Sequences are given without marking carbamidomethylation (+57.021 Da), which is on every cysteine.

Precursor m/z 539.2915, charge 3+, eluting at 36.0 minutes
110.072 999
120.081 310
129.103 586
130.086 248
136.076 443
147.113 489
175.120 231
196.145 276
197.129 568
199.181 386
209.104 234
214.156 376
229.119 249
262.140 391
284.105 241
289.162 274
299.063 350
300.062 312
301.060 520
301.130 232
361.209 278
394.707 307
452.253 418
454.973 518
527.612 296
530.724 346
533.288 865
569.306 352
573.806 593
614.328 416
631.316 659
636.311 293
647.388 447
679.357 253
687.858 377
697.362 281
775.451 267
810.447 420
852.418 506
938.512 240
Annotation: 147.113: y1 +K | 262.140: y2 +D | 361.209: y3 +V | 569.306: y5 +AH | 697.362: y6 +Q | 810.447: y7 +L | 938.512: y8 +Q | 573.806: y10(2+) +AH | 631.316: y11(2+) +D | 687.858: y12(2+) +I | 129.103: y1-H2O | 130.086: y1-NH3 | 679.357: y6-H2O | 452.253: b4-H2O | 394.707: b7-H2O(2+) | 214.156: a2 | 533.288: p-H2O(3+) | 209.104: internal AH | 229.119: internal ID | 110.072: immonium H
Proposed peptide: QLIDAHQLQAHVDK (0.99)
PTMs: none | Monoisotopic mass: 1614.8478 Da | Precursor error: +3.0 ppm | Explained intensity: 54% | Bonds covered: 10 of 13 | Organism: Homo sapiens | Neutral mass: 1614.853 Da

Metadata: The origin of the sample is Homo sapiens. These are HCD spectra.